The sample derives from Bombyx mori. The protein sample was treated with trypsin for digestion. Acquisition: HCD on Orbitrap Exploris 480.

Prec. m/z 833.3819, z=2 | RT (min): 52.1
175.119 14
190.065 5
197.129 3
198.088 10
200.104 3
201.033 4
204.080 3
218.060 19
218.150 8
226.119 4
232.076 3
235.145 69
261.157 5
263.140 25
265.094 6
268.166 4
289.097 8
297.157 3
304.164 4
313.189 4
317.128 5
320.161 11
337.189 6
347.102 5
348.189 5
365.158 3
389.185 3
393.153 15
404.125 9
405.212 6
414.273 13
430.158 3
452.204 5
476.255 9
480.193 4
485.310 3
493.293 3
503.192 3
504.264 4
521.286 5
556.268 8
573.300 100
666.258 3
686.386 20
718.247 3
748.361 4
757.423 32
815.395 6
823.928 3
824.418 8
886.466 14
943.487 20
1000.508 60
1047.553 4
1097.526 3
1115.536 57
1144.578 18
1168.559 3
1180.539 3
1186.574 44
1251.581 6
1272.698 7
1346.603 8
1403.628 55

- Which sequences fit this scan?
  YVGC(cam)ADGGEALPATER, 0.99

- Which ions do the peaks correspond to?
  y5	573.300
a2	235.145
y10	1000.508
y11	1115.536
y14	1403.628
y12	1186.574
y7	757.423
b2	263.140
y9	943.487
y6	686.386
internal GC(cam)	218.060
y8	886.466
y1	175.119
b3	320.161
internal GC(cam)AD	404.125
y13	1346.603
internal GC(cam)A	289.097
y5-17	556.268
y3	405.212
internal GC(cam)-28	190.065
internal VGC(cam)	317.128
internal C(cam)AD	347.102
y2	304.164
b4	480.193
internal C(cam)A-28	204.080
internal C(cam)A	232.076
y11-18	1097.526
b6	666.258
y12-18	1168.559

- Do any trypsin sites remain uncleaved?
  Count: 0.

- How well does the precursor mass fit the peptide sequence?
  Calc. m/z 833.3805, error +1.7 ppm.

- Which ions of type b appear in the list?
  b2, b3, b4 and b6.

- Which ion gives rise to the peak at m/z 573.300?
  m/z 573.300 = y5; the last 5 residues (PATER), charge 1+.